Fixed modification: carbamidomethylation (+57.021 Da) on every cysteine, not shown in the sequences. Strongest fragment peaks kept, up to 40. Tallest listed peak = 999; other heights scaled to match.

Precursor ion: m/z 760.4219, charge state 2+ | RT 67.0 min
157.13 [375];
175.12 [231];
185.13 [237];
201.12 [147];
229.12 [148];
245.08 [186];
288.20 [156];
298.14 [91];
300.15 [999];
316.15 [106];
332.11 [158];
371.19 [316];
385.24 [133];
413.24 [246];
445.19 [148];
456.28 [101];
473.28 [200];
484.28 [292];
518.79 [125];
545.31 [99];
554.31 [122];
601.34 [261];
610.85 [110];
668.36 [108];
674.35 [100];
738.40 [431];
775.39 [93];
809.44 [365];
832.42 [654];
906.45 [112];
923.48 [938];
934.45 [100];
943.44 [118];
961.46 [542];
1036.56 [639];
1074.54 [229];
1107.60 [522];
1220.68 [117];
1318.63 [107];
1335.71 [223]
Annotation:
  175.12 y1
  288.20 y2
  473.28 y4
  601.34 y5
  738.40 y6
  809.44 y7
  923.48 y8
  1036.56 y9
  518.79 y9^2
  1107.60 y10
  554.31 y10^2
  1220.68 y11
  610.85 y11^2
  1335.71 y12
  668.36 y12^2
  185.13 b2
  300.15 b3
  413.24 b4
  484.28 b5
  906.45 y8-17
  157.13 a2
  385.24 a4
  456.28 a5
  229.12 internal ID
Hits:
1) AIDLAINAHQGQLR [99%]
Modified residues: none | Calculated monoisotopic mass: 1518.8267 Da | Error: +1.7 ppm
Likely interfering peptide: LSDELEGTEQEIR/2 at m/z 759.87, with b2 201.12, b3 316.15, b4 445.19, y4 545.31, y5 674.35, y6 775.39, y7 832.42, y8 961.46, y9 1074.54

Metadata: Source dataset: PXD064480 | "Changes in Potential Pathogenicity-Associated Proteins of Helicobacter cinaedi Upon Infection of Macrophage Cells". The sample under study is from Helicobacter cinaedi CCUG 18818 = ATCC BAA-847. Proteins were subjected to digestion with trypsin. Instrument used: Q Exactive HF.